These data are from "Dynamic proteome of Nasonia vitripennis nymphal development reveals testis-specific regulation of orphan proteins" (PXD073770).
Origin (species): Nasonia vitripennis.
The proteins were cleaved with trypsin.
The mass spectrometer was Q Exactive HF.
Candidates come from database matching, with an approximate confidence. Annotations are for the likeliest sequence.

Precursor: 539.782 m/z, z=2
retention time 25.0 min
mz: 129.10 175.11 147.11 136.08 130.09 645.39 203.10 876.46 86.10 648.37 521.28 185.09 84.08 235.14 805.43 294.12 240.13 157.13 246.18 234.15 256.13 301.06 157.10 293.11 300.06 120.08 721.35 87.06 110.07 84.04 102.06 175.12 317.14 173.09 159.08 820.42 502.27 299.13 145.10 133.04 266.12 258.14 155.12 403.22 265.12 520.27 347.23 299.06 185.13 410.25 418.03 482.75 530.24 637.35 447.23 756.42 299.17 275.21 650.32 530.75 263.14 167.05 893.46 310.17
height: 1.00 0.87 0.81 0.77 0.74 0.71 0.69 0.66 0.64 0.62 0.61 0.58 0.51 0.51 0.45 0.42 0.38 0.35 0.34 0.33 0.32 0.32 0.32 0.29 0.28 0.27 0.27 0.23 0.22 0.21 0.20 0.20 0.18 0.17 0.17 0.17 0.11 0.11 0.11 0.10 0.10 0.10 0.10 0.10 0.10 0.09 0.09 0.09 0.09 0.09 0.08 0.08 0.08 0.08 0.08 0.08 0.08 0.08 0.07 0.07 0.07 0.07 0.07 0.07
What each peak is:
84.08,immonium K-17
86.10,immonium L/I
129.10,y1-18
130.09,y1-17
133.04,immonium C(cam)
147.11,y1
175.11,a2
185.09,b2-18
203.10,b2
234.15,y2
256.13,b3-18
299.17,int(GGAL)
347.23,y3
403.22,y8^2
645.39,y7
805.43,y8
876.46,y9
Putative IDs:
1. TTAC[+57.0215]GGALISK (99%)
Formula: C44H79N13O16S; Cleavages seen: 6 of 10; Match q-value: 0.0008; Organism: Nasonia vitripennis; Observed mass: 1077.549 Da; Order taken from the database: G5-L8
Likely interfering peptide: GTVVAVM[+15.9949]AEGK, charge 2, m/z 539.29; its peaks: b2 159.08, b3 258.14, y6 650.32, y7 721.35, y8 820.42